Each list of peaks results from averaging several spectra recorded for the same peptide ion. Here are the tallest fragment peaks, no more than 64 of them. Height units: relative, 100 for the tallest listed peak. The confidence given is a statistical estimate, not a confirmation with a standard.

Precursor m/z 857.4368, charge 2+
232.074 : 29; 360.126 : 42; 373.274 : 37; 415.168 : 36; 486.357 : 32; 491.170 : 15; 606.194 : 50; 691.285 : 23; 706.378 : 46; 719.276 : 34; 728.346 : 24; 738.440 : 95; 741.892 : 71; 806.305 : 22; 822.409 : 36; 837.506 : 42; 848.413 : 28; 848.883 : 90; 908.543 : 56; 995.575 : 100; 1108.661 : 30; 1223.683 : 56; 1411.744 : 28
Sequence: AC(cam)AGMDLSAVHDILLK - secure, 99%
Monoisotopic mass: 1712.8590 Da
Share of listed intensity explained: 82%
Backbone bonds with an ion: 11 of 15
Stretches of unproven order: A1-C2, H11-D12, L14-K16
Interpreted peaks: y3 +LLK 373.274, y4 +I 486.357, y6 +HD 738.440, y7 +V 837.506, y8 +A 908.543, y9 +S 995.575, y10 +L 1108.661, y11 +D 1223.683, y13 +GM 1411.744, y13^2 706.378, y14^2 +A 741.892, b2 +AC(cam) 232.074, b4 +AG 360.126, b5 +M 491.170, b6 +D 606.194, b7 +L 719.276, b8 +S 806.305, a7 691.285, parent-H2O^2 848.413

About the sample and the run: Sample organism: Zea mays. Fragmented using CID.